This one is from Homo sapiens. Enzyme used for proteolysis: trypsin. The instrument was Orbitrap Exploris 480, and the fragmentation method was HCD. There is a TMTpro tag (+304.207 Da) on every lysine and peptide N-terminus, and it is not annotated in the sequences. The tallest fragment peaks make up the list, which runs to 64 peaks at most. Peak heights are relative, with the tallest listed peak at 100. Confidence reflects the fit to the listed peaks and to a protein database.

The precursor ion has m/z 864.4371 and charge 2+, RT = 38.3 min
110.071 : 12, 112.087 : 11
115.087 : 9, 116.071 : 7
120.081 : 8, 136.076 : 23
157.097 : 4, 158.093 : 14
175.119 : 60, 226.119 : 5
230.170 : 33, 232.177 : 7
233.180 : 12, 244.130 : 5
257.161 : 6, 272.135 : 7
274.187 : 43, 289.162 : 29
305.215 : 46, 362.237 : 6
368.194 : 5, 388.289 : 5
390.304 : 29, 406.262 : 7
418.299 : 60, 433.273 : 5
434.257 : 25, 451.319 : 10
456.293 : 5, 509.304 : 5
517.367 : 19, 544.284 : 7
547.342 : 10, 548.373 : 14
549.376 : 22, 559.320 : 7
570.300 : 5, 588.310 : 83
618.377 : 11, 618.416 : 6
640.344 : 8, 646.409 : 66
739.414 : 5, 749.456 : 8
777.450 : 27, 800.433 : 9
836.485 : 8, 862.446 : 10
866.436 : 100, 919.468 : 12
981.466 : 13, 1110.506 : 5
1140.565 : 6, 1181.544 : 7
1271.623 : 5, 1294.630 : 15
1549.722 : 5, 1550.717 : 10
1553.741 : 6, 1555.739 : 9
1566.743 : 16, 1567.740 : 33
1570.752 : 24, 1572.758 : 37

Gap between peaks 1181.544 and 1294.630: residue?
A residue mass of 113.084, that of leucine or isoleucine (L/I), matches the observed gap of 113.086.

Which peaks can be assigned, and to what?
112.087 -> imm. R-NH3 | 136.076 -> imm. Y | 158.093 -> y1-NH3 | 175.119 -> y1 | 226.119 -> internal SGV-H2O | 244.130 -> internal SGV | 257.161 -> y2-NH3 | 274.187 -> y2 | 305.215 -> intact tag | 406.262 -> a1 | 434.257 -> b1 | 547.342 -> b2 | 559.320 -> y5 | 618.377 -> b3 | 862.446 -> b5 | 866.436 -> y8 | 919.468 -> b6 | 981.466 -> y9 | 1110.506 -> y10 | 1181.544 -> y11 | 1294.630 -> y12

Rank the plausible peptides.
ELAEDGYSGVEVR (prob. 99%)